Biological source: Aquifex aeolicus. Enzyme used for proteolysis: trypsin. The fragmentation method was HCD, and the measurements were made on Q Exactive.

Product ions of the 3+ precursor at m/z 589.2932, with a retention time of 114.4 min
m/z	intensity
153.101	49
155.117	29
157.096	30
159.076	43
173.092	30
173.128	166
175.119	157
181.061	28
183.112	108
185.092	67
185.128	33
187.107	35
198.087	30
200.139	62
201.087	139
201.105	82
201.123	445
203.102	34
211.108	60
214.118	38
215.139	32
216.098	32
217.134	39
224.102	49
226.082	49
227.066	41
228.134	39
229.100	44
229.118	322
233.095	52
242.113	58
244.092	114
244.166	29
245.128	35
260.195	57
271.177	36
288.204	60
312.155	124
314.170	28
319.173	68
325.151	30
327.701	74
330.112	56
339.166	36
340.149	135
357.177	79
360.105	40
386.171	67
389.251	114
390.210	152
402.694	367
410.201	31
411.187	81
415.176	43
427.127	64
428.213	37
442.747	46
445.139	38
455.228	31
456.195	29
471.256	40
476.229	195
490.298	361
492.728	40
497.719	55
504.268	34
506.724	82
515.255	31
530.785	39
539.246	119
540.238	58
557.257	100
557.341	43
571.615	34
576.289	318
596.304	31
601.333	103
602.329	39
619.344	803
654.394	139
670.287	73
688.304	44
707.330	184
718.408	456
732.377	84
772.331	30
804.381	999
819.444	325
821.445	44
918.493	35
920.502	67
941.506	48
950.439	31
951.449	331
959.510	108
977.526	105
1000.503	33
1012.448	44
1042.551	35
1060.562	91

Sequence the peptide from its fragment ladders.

For the precursor at m/z 589.2932 in charge state 3+, the neutral mass is 1764.858 Da.

Series: y; read from: C-terminus; start: water plus a proton (19.018):
y1 175.119: +156.101 = R
y2 288.204: +113.085 = L/I
y3 389.251: +101.047 = T
y4 490.298: +101.047 = T
y5 619.344: +129.046 = E
y6 718.408: +99.064 = V
y8 920.502: +202.094 = a gap that may be A + M, or T + T (this step gives no order)
y9 977.526: +57.024 = G
Going from the last y ion to the whole peptide (MH+): 788.34 = a gap that this step does not resolve

b ions, from the N-terminus, starting at a proton (1.007):
b2 244.092: +243.085 = a gap that may be D + Q, or E + N, or G + W (this step gives no order)
b3 357.177: +113.085 = L/I
b4 428.213: +71.036 = A
b5 557.257: +129.044 = E

From b 557.257, y 977.526 and the neutral mass: 232.09 = a gap that may be M + T (this step gives no order)

The steps fix <243.085>LAE<232.09>G<202.094>VETTLR, where a mass stands for residues that they leave open. Read L as L or I.

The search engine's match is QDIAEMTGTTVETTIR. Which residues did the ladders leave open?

243.085 Da is QD, whose residues add up to 243.086.
232.09 Da is MT, whose residues add up to 232.088.
202.094 Da is TT, whose residues add up to 202.095.
Its calculated mass is 1764.856 Da, and the precursor gives 1764.858.

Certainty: 99%
Fragment assignments: 175.12: y1; 288.20: y2; 389.25: y3; 490.30: y4; 619.34: y5; 718.41: y6; 920.50: y8; 977.53: y9; 244.09: b2; 357.18: b3; 428.21: b4; 557.26: b5; 271.18: y2-NH3; 601.33: y5-H2O; 959.51: y9-H2O; 1060.56: y10-H2O; 530.79: y10-H2O^2+; 596.30: y11-H2O^2+; 226.08: b2-H2O; 227.07: b2-NH3; 339.17: b3-H2O; 340.15: b3-NH3; 410.20: b4-H2O; 411.19: b4-NH3; 539.25: b5-H2O; 670.29: b6-H2O; 216.10: a2; 314.17: internal IAE